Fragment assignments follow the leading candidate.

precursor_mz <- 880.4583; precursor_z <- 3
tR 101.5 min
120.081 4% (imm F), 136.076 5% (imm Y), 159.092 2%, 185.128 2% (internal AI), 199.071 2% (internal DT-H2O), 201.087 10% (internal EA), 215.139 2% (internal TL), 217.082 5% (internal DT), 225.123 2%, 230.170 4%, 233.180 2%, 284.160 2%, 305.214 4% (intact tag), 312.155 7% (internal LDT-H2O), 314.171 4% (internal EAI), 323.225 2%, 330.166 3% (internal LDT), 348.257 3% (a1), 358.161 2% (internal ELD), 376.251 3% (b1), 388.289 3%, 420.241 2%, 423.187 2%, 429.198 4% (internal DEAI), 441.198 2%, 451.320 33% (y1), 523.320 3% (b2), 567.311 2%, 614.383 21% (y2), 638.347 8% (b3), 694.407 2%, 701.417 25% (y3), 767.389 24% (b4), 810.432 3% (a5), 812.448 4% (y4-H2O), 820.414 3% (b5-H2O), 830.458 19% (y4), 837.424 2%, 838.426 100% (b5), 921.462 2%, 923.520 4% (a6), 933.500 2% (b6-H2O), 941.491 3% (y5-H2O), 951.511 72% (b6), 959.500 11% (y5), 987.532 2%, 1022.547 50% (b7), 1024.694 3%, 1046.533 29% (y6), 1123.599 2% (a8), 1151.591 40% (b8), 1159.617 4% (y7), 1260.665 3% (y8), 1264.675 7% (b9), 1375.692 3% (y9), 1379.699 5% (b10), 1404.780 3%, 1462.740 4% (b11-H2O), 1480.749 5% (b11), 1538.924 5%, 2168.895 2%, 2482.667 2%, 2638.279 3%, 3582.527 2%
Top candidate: [+304.2071]-AFDEAIAELDTLSEESYK[+304.2071]
Probability: 99%
Calculated monoisotopic mass: 2638.3511 Da
Precursor mass error: +0.8 ppm
Matched intensity: 91%
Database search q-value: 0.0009
Observed mass: 2638.353 Da
Cleavage: one end was not made by the enzyme
Residues whose order the peaks leave open: none

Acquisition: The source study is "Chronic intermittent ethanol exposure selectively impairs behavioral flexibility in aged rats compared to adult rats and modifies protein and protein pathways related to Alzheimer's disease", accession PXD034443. organism=Rattus norvegicus. Experimental condition: material: hippocampus; time: aged (70 weeks old at start); tmt mix: ethanol gavage and water gavage rats; fraction: 16. The protease used was trypsin. Instrument | Q Exactive HF.